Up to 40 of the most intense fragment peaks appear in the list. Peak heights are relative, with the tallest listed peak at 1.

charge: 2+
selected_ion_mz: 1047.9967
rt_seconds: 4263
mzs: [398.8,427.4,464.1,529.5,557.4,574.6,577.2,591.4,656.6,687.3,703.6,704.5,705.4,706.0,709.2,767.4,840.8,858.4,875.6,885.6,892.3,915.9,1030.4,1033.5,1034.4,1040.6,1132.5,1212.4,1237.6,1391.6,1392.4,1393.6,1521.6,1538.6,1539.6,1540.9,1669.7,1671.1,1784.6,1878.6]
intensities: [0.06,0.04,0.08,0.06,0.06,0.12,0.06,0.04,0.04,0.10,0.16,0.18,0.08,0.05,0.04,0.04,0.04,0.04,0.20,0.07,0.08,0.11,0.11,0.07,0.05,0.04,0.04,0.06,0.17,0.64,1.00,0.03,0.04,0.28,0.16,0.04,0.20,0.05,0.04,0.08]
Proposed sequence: AQIIMFPGGFSAGDEPDGSAK [98%]
Mods: none
Intensity explained: 56%
Residues the ladder does not order: A1-I3, P7-G8, S11-A12, G13-D14, P16-K21
Ions assigned: 529.5 a5+, 574.6 y6+, 687.3 b6-NH3+, 703.6 y7+, 704.5 b6+, 705.4 b6+ isotope, 875.6 y9+, 892.3 y18++, 915.9 b9+, 1033.5 y11+, 1034.4 y11+ isotope, 1132.5 b11-NH3+, 1237.6 y13+, 1391.6 y15+, 1538.6 y16+, 1539.6 y16+ isotope, 1669.7 y17+

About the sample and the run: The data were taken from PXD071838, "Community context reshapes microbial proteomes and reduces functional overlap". Digestion was done with trypsin. The experiment used CID for fragmentation. Expect fragment mass errors of up to 0.5 m/z.